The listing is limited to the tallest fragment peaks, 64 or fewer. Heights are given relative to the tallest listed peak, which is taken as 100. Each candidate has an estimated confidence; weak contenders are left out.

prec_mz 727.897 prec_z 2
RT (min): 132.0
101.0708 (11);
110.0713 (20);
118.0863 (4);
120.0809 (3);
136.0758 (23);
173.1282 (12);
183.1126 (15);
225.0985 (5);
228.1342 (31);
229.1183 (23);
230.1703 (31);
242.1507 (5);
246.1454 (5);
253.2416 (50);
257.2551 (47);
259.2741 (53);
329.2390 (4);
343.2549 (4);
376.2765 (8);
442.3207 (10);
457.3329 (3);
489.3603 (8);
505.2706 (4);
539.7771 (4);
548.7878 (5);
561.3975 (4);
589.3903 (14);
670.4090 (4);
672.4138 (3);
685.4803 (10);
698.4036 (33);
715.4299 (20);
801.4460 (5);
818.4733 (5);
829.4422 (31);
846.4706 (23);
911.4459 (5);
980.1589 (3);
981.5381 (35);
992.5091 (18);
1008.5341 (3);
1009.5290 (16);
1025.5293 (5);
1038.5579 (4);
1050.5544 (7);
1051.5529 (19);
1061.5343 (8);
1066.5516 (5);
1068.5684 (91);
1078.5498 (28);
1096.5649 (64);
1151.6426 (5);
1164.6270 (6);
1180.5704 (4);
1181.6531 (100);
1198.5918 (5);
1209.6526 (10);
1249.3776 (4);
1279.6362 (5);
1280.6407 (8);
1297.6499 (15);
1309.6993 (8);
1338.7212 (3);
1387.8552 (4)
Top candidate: [TMT6plex]-LRSEMYSLQV
Est. probability: 99%
Chemical formula: C61[13C]4H108N15[15N]O19S
Calculated monoisotopic mass: 1453.7802 Da
Bonds covered: 7 of 9
Observed mass: 1453.779 Da
Matched peaks: 118.0863 = y1 | 246.1454 = y2 | 343.2549 = b1 | 715.4299 = b4 | 846.4706 = b5 | 1009.5290 = b6 | 505.2706 = b6++ | 1096.5649 = b7 | 548.7878 = b7++ | 1209.6526 = b8 | 228.1342 = y2-H2O | 229.1183 = y2-NH3 | 698.4036 = b4-NH3 | 829.4422 = b5-NH3 | 992.5091 = b6-NH3 | 1078.5498 = b7-H2O | 539.7771 = b7-H2O++ | 818.4733 = a5 | 981.5381 = a6 | 1068.5684 = a7 | 1181.6531 = a8 | 101.0708 = imm(Q) | 136.0758 = imm(Y) | 230.1703 = intact tag

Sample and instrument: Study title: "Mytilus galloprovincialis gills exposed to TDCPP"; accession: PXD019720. Organism of origin: Mytilus galloprovincialis. Sample conditions: run type: fraction series; material: gills; mixed conditions: control, solvent control (acetone) and TDCPP 10 µg/L at 7 and 28 days; extract: high pH reversed-phase peptide fraction; fraction: fraction 5. Protein cleavage by trypsin. The mass spectrometer was LTQ Orbitrap Elite.